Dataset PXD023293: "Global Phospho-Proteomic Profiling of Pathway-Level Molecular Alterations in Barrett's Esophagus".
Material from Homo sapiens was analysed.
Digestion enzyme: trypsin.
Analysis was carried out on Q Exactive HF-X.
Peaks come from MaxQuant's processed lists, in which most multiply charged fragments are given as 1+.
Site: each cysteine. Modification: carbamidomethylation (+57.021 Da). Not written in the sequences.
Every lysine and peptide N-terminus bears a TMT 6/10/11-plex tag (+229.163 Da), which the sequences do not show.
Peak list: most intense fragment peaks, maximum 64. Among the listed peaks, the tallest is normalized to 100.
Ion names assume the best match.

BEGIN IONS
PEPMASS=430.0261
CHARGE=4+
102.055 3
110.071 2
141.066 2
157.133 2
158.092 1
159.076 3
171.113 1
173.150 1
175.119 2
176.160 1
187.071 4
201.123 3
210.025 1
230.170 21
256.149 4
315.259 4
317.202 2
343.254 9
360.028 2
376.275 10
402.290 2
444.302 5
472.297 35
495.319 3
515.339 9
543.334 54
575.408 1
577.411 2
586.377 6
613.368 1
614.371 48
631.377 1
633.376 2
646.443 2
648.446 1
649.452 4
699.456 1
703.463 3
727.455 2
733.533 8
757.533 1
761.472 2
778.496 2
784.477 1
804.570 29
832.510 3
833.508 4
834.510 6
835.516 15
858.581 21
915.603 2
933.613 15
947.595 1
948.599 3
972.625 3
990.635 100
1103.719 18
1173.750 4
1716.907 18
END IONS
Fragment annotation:
* 102.055 = E immonium
* 159.076 = int(GE-CO)
* 171.113 = int(LG)
* 187.071 = int(GE)
* 230.170 = cleaved tag
* 315.259 = a1
* 343.254 = b1
* 376.275 = y1
* 444.302 = a2
* 472.297 = b2
* 515.339 = a3
* 543.334 = b3
* 586.377 = a4
* 614.371 = b4
* 699.456 = a5
* 727.455 = b5
* 733.533 = y2
* 784.477 = b6
* 804.570 = y3
* 915.603 = y4-H2O
* 933.613 = y4
* 972.625 = y5-H2O
* 990.635 = y5
* 1103.719 = y6
Best match: LEAALGEAKK
Confidence in the match: secure
Modifications: only the fixed ones
Elemental formula: C69[13C]12H140N15[15N]3O21
Calculated mass: 1716.0754 Da
Cleavages seen: 9 of 9
Neutral mass: 1716.075 Da